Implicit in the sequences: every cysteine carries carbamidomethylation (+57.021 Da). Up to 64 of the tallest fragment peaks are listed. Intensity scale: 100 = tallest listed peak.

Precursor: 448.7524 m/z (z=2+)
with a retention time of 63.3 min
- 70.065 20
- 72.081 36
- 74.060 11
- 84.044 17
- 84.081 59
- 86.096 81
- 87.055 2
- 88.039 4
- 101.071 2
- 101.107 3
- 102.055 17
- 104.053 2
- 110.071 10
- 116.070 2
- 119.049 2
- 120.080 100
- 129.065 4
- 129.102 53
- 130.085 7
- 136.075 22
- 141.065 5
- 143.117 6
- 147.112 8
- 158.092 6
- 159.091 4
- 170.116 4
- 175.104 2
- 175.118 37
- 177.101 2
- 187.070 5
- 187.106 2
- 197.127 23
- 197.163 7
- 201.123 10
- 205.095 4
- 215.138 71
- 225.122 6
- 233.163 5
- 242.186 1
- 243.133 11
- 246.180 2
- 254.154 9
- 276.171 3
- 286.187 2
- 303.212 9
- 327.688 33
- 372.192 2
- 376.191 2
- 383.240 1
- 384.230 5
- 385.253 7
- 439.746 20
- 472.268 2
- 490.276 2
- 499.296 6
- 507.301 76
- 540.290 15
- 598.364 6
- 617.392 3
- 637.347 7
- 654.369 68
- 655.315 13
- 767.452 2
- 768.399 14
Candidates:
* KIDFFAR | 0.80
* ELFGFKR | 0.10
Different peptides fit this precursor.
Observed mass: 895.490 Da
Assigned peaks for the leading candidate: 84.08 = immonium K-NH3; 86.10 = immonium L/I; 88.04 = immonium D; 101.11 = a_1; 120.08 = immonium F; 158.09 = y_1-NH3; 175.12 = y_1; 242.19 = b_2; 376.19 = y_3-NH3; 439.75 = parent-H2O 2+; 540.29 = y_4; 655.32 = y_5; 768.40 = y_6

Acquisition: The material is from Mytilus edulis. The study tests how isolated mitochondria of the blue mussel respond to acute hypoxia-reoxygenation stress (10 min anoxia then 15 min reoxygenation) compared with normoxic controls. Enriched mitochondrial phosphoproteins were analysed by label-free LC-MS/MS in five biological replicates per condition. Recorded for this sample: material: digestive gland mitochondria; extract: phosphoprotein enrichment; treatment: hypoxia-reoxygenation (10 min anoxia, 15 min reoxygenation). The enzyme used for digestion was trypsin. Measurements were performed with Q Exactive as the instrument.